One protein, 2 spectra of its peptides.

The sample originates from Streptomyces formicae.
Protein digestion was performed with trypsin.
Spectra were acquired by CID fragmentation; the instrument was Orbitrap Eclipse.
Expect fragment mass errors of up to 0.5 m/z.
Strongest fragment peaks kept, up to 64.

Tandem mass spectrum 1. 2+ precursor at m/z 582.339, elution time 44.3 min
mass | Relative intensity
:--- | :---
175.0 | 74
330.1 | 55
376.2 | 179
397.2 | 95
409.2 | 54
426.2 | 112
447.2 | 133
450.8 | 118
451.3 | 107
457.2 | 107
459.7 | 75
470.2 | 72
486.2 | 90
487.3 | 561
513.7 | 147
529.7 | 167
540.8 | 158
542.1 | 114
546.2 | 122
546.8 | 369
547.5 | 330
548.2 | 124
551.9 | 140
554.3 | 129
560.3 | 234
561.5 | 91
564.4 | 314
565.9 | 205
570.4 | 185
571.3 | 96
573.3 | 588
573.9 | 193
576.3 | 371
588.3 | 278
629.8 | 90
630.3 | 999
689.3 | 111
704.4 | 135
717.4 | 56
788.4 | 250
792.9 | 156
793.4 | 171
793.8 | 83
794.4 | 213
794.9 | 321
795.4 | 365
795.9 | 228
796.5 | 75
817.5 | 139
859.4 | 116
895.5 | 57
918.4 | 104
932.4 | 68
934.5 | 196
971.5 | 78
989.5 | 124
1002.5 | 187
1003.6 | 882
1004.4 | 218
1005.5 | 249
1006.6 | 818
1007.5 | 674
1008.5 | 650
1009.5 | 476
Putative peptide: (+304.21)-AAEQLTAR, probability 99%
What each peak is: 175.0 = y1, 330.1 = y3-17, 376.2 = b1, 447.2 = b2, 548.2 = a3, 570.4 = y5-18, 573.3 = prec-18^2+, 576.3 = b3, 588.3 = y5, 704.4 = b4, 717.4 = y6, 788.4 = y7, 817.5 = b5, 918.4 = b6, 971.5 = b7-18, 989.5 = b7

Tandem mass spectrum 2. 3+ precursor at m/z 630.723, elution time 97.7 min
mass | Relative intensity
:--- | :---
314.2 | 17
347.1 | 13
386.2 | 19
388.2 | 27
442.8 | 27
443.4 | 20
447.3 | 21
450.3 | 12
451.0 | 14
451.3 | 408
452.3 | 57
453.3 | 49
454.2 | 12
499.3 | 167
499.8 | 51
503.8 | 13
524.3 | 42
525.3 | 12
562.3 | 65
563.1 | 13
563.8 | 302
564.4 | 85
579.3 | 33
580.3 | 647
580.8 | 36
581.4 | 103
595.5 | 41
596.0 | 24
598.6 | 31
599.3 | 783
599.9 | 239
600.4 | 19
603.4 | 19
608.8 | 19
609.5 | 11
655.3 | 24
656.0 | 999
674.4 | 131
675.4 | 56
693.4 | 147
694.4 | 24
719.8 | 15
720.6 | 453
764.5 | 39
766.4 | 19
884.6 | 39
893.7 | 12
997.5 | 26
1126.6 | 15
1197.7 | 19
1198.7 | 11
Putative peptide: (+304.21)-NIAAPLIEAIEK(+304.21), probability 99%
What each peak is: 442.8 = b6^2+, 447.3 = y5^2+, 451.3 = y1, 452.3 = y1 M+1, 499.3 = b7^2+, 562.3 = y2-18, 563.8 = b8^2+, 580.3 = y2, 599.3 = b9^2+, 656.0 = b10^2+, 674.4 = b4, 693.4 = y3, 694.4 = y3 M+1, 720.6 = b11^2+, 764.5 = y4, 884.6 = b6, 997.5 = b7, 1197.7 = b9, 1198.7 = b9 M+1

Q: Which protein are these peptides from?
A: ATP synthase gamma chain (atpG, A0A291QG19).

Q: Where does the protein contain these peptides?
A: AAEQLTAR (99-106), NIAAPLIEAIEK (152-163).

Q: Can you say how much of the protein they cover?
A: Residue count: 20 covered of 305 total (7%).